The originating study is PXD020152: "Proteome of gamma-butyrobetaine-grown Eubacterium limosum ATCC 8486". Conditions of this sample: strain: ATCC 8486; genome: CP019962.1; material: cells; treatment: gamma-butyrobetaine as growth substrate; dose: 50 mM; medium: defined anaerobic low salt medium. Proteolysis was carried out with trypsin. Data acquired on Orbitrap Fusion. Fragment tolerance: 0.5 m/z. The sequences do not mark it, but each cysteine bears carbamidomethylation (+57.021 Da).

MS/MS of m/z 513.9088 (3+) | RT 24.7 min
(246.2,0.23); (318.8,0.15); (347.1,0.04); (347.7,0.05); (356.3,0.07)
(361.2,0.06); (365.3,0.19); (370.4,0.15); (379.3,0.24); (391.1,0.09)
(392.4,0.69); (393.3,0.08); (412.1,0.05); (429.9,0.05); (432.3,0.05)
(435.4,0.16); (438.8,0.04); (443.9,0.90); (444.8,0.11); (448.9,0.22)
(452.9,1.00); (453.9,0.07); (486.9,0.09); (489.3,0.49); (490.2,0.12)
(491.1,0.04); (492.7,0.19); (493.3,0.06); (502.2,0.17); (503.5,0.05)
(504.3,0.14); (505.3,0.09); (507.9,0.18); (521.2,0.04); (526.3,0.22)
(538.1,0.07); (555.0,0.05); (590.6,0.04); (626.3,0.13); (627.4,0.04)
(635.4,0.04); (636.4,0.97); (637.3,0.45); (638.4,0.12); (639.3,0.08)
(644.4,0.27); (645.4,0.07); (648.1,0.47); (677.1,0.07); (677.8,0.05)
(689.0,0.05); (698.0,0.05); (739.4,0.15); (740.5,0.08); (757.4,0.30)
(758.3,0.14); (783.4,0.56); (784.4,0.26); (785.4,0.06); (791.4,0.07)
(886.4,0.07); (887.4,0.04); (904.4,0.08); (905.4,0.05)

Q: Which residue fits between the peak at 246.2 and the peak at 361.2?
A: The difference is 115.0, which corresponds to aspartate (D), residue mass 115.0.

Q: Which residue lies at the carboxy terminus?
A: Lysine, symbol K.

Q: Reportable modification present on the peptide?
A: Yes, the peptide has oxidation on M7.

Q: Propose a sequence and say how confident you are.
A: ERNDEIM(+15.99)FGADVK
Conf.: 0.99

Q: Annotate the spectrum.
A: y2 at 246.2, y3 at 361.2, y4 at 432.3, y5 at 489.3, y6 at 636.4, y6²⁺ at 318.8, y7 at 783.4, y7²⁺ at 392.4, y8²⁺ at 448.9, b5 at 644.4, b6 at 757.4, b6²⁺ at 379.3, b7 at 904.4, b7²⁺ at 452.9, b8²⁺ at 526.3, b11²⁺ at 648.1, y9-H2O²⁺ at 504.3, b5-H2O at 626.3, b6-H2O at 739.4, b6-H2O²⁺ at 370.4, b7-H2O at 886.4, b7-H2O²⁺ at 443.9, precursor-H2O³⁺ at 507.9, y5 M+1 at 490.2, b5-H2O M+1 at 627.4, y6 M+1 at 637.3, b5 M+1 at 645.4, b6-H2O M+1 at 740.5, b6 M+1 at 758.3, y7 M+1 at 784.4, b7 M+1 at 905.4

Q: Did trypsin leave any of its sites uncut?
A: 1: after R2.

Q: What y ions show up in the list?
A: y2, y3, y4, y5, y6, y7 and y8.

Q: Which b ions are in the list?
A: b5, b6, b7, b8 and b11.

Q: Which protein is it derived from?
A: Uncharacterized protein (B2M23_10700, A0AAC9QU55), residues 7 to 19 (not unique: other genes encoding it, 1).